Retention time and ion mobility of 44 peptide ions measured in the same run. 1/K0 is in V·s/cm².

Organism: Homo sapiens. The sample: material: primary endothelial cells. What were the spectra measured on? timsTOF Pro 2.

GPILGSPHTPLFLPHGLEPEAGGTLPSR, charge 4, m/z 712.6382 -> 1/K0 1.023, RT 49.7 min
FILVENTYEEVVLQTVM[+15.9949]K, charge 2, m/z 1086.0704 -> 1/K0 1.244, RT 59.0 min
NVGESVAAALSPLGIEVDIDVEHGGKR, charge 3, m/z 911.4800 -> 1/K0 1.100, RT 55.3 min
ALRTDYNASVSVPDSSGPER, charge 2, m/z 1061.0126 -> 1/K0 1.182, RT 20.9 min
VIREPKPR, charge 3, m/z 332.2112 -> 1/K0 0.699, RT 6.4 min
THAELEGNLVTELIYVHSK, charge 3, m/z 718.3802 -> 1/K0 0.977, RT 48.0 min
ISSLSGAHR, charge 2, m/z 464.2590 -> 1/K0 0.837, RT 7.3 min
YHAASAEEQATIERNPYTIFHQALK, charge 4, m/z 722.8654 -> 1/K0 0.939, RT 35.8 min
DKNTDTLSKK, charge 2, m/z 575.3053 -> 1/K0 0.883, RT 5.2 min
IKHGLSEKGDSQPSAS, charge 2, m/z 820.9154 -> 1/K0 1.041, RT 6.5 min
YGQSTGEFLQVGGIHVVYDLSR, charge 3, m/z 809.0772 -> 1/K0 0.966, RT 52.0 min
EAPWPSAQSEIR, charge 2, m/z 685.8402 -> 1/K0 0.971, RT 26.1 min
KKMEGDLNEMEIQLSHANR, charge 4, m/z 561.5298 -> 1/K0 0.876, RT 24.5 min
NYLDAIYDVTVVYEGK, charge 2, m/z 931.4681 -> 1/K0 1.207, RT 58.2 min
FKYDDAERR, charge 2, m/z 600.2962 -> 1/K0 0.931, RT 7.7 min
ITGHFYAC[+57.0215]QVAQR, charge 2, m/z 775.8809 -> 1/K0 1.047, RT 16.3 min
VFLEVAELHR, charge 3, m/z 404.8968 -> 1/K0 0.759, RT 33.5 min
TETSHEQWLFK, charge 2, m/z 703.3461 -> 1/K0 1.008, RT 25.1 min
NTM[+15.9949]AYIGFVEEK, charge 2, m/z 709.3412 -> 1/K0 1.000, RT 31.0 min
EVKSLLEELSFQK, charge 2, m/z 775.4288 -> 1/K0 1.081, RT 47.9 min
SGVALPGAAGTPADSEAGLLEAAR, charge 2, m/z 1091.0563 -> 1/K0 1.214, RT 44.6 min
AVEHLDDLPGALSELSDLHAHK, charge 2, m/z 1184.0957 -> 1/K0 1.299, RT 45.8 min
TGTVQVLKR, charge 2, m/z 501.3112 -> 1/K0 0.877, RT 10.4 min
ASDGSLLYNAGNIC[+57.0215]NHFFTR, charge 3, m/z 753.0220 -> 1/K0 0.976, RT 47.0 min
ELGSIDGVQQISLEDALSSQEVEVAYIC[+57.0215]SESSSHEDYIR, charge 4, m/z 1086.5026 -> 1/K0 1.230, RT 58.7 min
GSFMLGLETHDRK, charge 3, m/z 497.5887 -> 1/K0 0.782, RT 24.2 min
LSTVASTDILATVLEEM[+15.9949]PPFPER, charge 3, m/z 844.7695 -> 1/K0 1.051, RT 61.3 min
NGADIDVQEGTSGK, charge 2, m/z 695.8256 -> 1/K0 0.968, RT 11.7 min
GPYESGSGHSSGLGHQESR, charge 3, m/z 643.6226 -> 1/K0 0.928, RT 6.8 min
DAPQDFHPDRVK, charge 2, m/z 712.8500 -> 1/K0 0.998, RT 11.2 min
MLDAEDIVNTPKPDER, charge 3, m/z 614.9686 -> 1/K0 0.913, RT 30.0 min
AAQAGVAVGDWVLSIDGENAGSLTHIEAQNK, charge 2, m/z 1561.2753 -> 1/K0 1.522, RT 54.9 min
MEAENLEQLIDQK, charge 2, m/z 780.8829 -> 1/K0 1.038, RT 42.5 min
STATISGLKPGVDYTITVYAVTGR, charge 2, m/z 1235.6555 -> 1/K0 1.320, RT 48.9 min
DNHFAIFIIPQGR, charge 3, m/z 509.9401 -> 1/K0 0.764, RT 50.7 min
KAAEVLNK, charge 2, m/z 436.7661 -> 1/K0 0.785, RT 6.6 min
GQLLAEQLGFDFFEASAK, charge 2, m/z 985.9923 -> 1/K0 1.182, RT 61.1 min
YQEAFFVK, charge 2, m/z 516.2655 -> 1/K0 0.840, RT 28.3 min
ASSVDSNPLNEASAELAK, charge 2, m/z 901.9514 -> 1/K0 1.132, RT 34.3 min
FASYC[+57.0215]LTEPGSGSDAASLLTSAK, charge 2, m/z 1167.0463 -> 1/K0 1.287, RT 45.2 min
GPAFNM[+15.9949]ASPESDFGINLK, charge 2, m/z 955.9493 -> 1/K0 1.151, RT 43.1 min
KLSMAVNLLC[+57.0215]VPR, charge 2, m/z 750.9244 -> 1/K0 1.052, RT 44.0 min
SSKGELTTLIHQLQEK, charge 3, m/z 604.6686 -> 1/K0 0.905, RT 35.6 min
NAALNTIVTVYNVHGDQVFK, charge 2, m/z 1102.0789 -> 1/K0 1.296, RT 47.0 min